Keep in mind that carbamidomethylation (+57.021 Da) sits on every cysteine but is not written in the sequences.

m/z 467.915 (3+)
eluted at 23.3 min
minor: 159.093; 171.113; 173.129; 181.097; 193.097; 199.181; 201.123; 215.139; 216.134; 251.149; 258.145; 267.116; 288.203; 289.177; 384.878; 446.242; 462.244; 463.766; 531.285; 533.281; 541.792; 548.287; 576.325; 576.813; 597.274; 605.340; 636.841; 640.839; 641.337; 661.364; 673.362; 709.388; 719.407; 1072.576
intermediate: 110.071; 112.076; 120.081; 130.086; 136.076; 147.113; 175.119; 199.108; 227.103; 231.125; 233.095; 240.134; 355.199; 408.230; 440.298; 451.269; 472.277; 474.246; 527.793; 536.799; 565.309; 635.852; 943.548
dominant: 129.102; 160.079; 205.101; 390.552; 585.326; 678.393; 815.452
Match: MTPEKHLNYLR (99%)
Modifications: none
Calculated monoisotopic mass: 1400.7235 Da
Measured neutral mass: 1400.723 Da
Order not fixed by the main ion series: none
Matched peaks: 110.071 is imm H; 136.076 is imm Y; 171.113 is internal TP-CO; 175.119 is y1+; 181.097 is internal TP-H2O; 199.108 is internal TP; 205.101 is a2+; 227.103 is internal PE; 233.095 is b2+; 240.134 is internal EK-H2O; 251.149 is internal HL; 258.145 is internal EK; 288.203 is y2+; 355.199 is internal PEK; 390.552 is y9+++; 408.230 is y6++; 451.269 is y3+; 462.244 is parent-NH3+++; 463.766 is y7-NH3++; 472.277 is y7++; 527.793 is y8-H2O++; 536.799 is y8++; 548.287 is y4-NH3+; 565.309 is y4+; 576.325 is y9-H2O++; 576.813 is y9-NH3++; 585.326 is y9++; 605.340 is internal PEKHL; 635.852 is y10++; 661.364 is y5-NH3+; 678.393 is y5+; 815.452 is y6+; 943.548 is y7+

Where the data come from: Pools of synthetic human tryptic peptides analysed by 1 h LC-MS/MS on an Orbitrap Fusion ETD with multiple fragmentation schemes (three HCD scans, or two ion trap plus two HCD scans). Recorded for this sample: run type: standard. The method of fragmentation was HCD. These are synthetic peptides, not a digest.